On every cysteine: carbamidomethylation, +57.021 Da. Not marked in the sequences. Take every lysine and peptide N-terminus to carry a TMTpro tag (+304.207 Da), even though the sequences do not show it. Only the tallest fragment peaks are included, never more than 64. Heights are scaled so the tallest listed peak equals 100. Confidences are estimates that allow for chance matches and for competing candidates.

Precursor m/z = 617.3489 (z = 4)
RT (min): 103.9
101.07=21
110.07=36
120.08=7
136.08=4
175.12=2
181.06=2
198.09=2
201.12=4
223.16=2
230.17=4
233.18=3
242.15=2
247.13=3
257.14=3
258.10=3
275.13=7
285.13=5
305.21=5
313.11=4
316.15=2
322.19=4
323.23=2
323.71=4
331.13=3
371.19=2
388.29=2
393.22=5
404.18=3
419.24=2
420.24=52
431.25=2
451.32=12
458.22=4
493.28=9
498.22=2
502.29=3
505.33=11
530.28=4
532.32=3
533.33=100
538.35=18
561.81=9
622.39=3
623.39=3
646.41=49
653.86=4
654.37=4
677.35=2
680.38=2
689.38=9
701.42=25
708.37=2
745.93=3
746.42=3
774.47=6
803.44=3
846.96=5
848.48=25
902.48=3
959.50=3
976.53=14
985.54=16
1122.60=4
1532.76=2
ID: DLIQSDIAALHHFYSK (99%)
Calculated monoisotopic mass: 2465.3564 Da; Precursor mass error: +4.1 ppm; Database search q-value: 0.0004; Source protein: N-lysine methyltransferase SMYD2 (SMYD2, Q9NRG4); Position in protein: 147-162; Species: Homo sapiens
Fragment matches: 451.32 = y1; 538.35 = y2; 701.42 = y3; 848.48 = y4; 985.54 = y5; 493.28 = y5²⁺; 1122.60 = y6; 561.81 = y6²⁺; 653.86 = y8²⁺; 689.38 = y9²⁺; 745.93 = y10²⁺; 803.44 = y11²⁺; 846.96 = y12²⁺; 420.24 = b1; 533.33 = b2; 646.41 = b3; 774.47 = b4; 976.53 = b6; 680.38 = y9-H2O²⁺; 902.48 = y13-NH3²⁺; 959.50 = b6-NH3; 505.33 = a2; 242.15 = IQ internal; 247.13 = HH-CO internal; 257.14 = HF-CO internal; 275.13 = HH internal; 285.13 = HF internal; 313.11 = QSD-H2O internal; 316.15 = SDI internal; 322.19 = ALH internal; 331.13 = QSD internal; 371.19 = DIAA internal; 393.22 = AALH internal; 101.07 = Q immonium; 110.07 = H immonium; 120.08 = F immonium; 136.08 = Y immonium; 305.21 = whole tag; 654.37 = y8²⁺+i; 746.42 = y10²⁺+i

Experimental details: The sample: organism: Homo sapiens; influenza A virus; strain: A549; material: cells; fraction: F13. Digestion of the proteins employed trypsin. Fragmentation was carried out by HCD.